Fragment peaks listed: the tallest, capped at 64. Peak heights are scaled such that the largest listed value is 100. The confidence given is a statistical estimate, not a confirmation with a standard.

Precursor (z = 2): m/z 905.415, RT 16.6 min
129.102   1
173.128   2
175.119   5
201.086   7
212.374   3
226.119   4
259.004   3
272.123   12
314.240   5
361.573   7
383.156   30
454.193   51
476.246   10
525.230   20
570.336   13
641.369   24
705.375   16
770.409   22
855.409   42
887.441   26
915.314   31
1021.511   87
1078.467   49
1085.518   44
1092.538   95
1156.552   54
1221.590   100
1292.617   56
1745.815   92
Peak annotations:
* 175.119 = y1
* 226.119 = a3
* 272.123 = internal-AAE
* 383.156 = b4
* 454.193 = b5
* 525.230 = b6
* 570.336 = y6-CH4SO
* 641.369 = y7-CH4SO
* 705.375 = y7
* 1021.511 = y11-CH4SO
* 1085.518 = y11
* 1156.552 = y12
* 1221.590 = y13-CH4SO
Peptide call: [-17.0265]-QAAEAAEAGGHEAAAGM[+15.9949]LR
Posterior probability: 90%
Other contenders: none
Modifications: cyclisation to pyroglutamate on the N-terminus and oxidation on M17 | Elemental formula: C73H116N24O28S | Monoisotopic mass: 1808.8112 Da | Bonds covered: 7 of 18 | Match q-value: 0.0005 | Protein match: DUF924 domain-containing protein (CHLRE_07g329650v5, A0A2K3DJU8) | Residues: 150-168 | Taxon: Chlamydomonas reinhardtii | Precursor neutral mass: 1808.815 Da | Residues whose order the peaks leave open: Q1-E4, G9-E12, A13-L18

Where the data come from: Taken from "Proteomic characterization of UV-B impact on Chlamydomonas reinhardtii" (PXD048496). Sample source (organism): Chlamydomonas reinhardtii. Conditions of this sample: material: cells, membrane-enriched pellet; treatment: UV-B; time: 16 h; medium: High Salt Medium. Peptides were generated by digestion with trypsin. Mass spectrometer used: Q Exactive HF.